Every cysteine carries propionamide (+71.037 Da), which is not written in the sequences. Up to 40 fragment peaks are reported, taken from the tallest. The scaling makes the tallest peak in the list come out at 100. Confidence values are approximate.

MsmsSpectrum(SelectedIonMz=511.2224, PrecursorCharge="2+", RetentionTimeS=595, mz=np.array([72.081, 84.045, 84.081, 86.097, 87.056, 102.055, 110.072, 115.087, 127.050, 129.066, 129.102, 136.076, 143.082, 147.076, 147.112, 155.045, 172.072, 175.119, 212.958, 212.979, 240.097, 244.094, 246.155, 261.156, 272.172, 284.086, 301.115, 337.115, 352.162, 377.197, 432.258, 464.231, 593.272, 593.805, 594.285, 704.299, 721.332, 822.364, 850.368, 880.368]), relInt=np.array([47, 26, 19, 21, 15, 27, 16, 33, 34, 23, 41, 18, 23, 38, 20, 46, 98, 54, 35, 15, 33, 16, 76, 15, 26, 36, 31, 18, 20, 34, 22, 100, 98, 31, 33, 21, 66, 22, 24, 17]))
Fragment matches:
- y1, 175.12
- y2, 246.16
- y3, 377.20
- y4, 464.23
- y5, 593.27
- y6, 721.33
- y7, 850.37
- b2, 172.07
- b3, 301.12
- y6-NH3, 704.30
- y6-H2O++, 352.16
- b2-NH3, 155.05
- b3-NH3, 284.09
- internal-NE, 244.09
- E-H2O immonium, 84.05
- N immonium, 87.06
- E immonium, 102.06
Possible identities:
* GNEQESMAR, near certain, 99%
Modifications: none
Formula: C38H64N14O17S
Calculated monoisotopic mass: 1020.4295 Da
Error: +0.8 ppm
Bond coverage: 7 of 8
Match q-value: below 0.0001
Protein match: Signal recognition particle subunit SRP54 (SRP54, Q2T9U1)
Position in protein: 363-371
Precursor neutral mass: 1020.430 Da
Order taken from the database: G1-N2

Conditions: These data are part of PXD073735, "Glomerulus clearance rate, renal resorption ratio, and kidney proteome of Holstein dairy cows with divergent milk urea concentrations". Species: Bos taurus. Kidney cortex and medulla powder was lysed, separated by SDS-PAGE, and each lane cut into 10 slices for in-gel trypsin digestion. Peptides were run on EASY-nLC 1200 C18 nanoLC with a Q Exactive HF Orbitrap; slice data merged per animal. Sample details: strain: German Holstein; material: kidney cortex and medulla; medium: total mixed ration, 15% crude protein. Protein cleavage by trypsin. Instrument | Q Exactive HF.